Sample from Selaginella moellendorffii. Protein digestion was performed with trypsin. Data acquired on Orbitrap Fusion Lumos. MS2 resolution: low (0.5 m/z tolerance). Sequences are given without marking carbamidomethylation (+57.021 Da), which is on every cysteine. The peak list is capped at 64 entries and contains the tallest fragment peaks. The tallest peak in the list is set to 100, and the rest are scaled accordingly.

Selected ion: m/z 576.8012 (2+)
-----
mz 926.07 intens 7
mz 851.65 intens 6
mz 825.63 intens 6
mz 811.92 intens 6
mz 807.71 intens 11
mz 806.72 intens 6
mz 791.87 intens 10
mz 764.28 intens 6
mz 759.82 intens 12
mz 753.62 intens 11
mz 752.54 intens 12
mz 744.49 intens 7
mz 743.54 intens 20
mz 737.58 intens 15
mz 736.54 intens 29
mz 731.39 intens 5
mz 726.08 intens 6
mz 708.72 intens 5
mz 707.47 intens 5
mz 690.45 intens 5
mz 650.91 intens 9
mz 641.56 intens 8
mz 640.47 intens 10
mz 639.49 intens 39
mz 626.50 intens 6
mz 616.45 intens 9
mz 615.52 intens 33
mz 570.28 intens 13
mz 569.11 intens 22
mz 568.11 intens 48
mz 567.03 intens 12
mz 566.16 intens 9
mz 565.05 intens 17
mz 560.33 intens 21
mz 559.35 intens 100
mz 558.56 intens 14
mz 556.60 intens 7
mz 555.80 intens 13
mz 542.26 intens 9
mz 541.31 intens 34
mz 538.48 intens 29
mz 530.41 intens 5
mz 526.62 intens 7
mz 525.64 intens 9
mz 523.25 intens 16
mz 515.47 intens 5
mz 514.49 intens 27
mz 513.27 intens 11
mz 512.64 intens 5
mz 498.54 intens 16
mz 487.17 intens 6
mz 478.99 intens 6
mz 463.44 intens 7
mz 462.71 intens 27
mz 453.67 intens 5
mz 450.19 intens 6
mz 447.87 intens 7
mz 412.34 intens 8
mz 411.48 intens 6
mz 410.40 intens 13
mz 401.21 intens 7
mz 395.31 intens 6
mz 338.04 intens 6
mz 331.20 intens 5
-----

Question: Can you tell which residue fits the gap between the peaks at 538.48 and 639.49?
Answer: Subtraction gives 101.01, which matches the residue mass of threonine (T) (101.05).

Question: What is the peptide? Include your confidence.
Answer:
1) DSVVLTGAPFF: good, 95%

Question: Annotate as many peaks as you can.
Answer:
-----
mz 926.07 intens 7 [unknown]
mz 851.65 intens 6 [y8+]
mz 825.63 intens 6 [unknown]
mz 811.92 intens 6 [unknown]
mz 807.71 intens 11 [unknown]
mz 806.72 intens 6 [unknown]
mz 791.87 intens 10 [unknown]
mz 764.28 intens 6 [unknown]
mz 759.82 intens 12 [unknown]
mz 753.62 intens 11 [unknown]
mz 752.54 intens 12 [y7+]
mz 744.49 intens 7 [b8+ isotope]
mz 743.54 intens 20 [b8+]
mz 737.58 intens 15 [unknown]
mz 736.54 intens 29 [unknown]
mz 731.39 intens 5 [unknown]
mz 726.08 intens 6 [unknown]
mz 708.72 intens 5 [unknown]
mz 707.47 intens 5 [unknown]
mz 690.45 intens 5 [unknown]
mz 650.91 intens 9 [unknown]
mz 641.56 intens 8 [unknown]
mz 640.47 intens 10 [y6+ isotope]
mz 639.49 intens 39 [y6+]
mz 626.50 intens 6 [unknown]
mz 616.45 intens 9 [b6+ isotope]
mz 615.52 intens 33 [b6+]
mz 570.28 intens 13 [unknown]
mz 569.11 intens 22 [unknown]
mz 568.11 intens 48 [parent-H2O++]
mz 567.03 intens 12 [unknown]
mz 566.16 intens 9 [unknown]
mz 565.05 intens 17 [unknown]
mz 560.33 intens 21 [unknown]
mz 559.35 intens 100 [unknown]
mz 558.56 intens 14 [unknown]
mz 556.60 intens 7 [unknown]
mz 555.80 intens 13 [unknown]
mz 542.26 intens 9 [unknown]
mz 541.31 intens 34 [unknown]
mz 538.48 intens 29 [y5+]
mz 530.41 intens 5 [unknown]
mz 526.62 intens 7 [unknown]
mz 525.64 intens 9 [unknown]
mz 523.25 intens 16 [unknown]
mz 515.47 intens 5 [b5+ isotope]
mz 514.49 intens 27 [b5+]
mz 513.27 intens 11 [unknown]
mz 512.64 intens 5 [unknown]
mz 498.54 intens 16 [unknown]
mz 487.17 intens 6 [unknown]
mz 478.99 intens 6 [unknown]
mz 463.44 intens 7 [y4-H2O+]
mz 462.71 intens 27 [unknown]
mz 453.67 intens 5 [unknown]
mz 450.19 intens 6 [unknown]
mz 447.87 intens 7 [unknown]
mz 412.34 intens 8 [unknown]
mz 411.48 intens 6 [unknown]
mz 410.40 intens 13 [y3+]
mz 401.21 intens 7 [unknown]
mz 395.31 intens 6 [unknown]
mz 338.04 intens 6 [unknown]
mz 331.20 intens 5 [unknown]
-----

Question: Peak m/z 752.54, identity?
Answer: The peak at m/z 752.54 comes from y7+, that is, the last 7 residues (LTGAPFF), charge 1+.

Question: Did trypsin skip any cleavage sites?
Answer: No missed sites.